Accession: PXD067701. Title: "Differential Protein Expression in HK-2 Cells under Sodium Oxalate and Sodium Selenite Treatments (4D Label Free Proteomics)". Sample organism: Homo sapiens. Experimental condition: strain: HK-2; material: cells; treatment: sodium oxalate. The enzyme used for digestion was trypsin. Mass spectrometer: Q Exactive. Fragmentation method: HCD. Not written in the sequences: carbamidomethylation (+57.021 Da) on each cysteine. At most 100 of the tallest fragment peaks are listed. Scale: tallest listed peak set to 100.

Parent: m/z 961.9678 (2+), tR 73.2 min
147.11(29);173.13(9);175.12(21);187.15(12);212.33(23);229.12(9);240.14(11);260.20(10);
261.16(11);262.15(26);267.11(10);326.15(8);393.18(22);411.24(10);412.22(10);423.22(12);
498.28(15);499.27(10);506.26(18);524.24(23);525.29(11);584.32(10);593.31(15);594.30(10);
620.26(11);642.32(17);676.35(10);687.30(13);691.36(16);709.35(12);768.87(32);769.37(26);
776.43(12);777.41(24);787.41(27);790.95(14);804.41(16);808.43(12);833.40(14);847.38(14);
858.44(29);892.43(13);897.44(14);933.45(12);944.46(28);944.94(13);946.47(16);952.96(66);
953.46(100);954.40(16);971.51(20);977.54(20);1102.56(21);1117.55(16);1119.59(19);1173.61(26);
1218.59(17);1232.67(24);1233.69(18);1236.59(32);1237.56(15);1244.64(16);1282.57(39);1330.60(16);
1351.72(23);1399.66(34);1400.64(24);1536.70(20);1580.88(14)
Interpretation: EKEHYCLADLASLMDK
Confidence in the match: 0.99
Other possibilities: none close
Mods: only the fixed ones
Explained intensity: 39%
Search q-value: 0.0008
Protein: Small ribosomal subunit protein mS27 (MRPS27, Q92552)
Taxon: Homo sapiens
Peak assignments: 147.11 -> y1, 393.18 -> y3, 506.26 -> y4, 777.41 -> y7, 892.43 -> y8, 1236.59 -> y11, 1399.66 -> y12, 1536.70 -> y13, 768.87 -> y13^2+, 833.40 -> y14^2+, 897.44 -> y15^2+, 524.24 -> b4, 687.30 -> b5, 1330.60 -> b11, 946.47 -> y9-17, 1218.59 -> y11-18, 1400.64 -> b12-17, 952.96 -> precursor-18^2+, 953.46 -> precursor-18^2+ isotope
Another precursor seems to contribute: DESSPYAAMLAAQDVAQR (2+), giving 858.44 -> y8, 1102.56 -> y10, 1173.61 -> y11, 1244.64 -> y12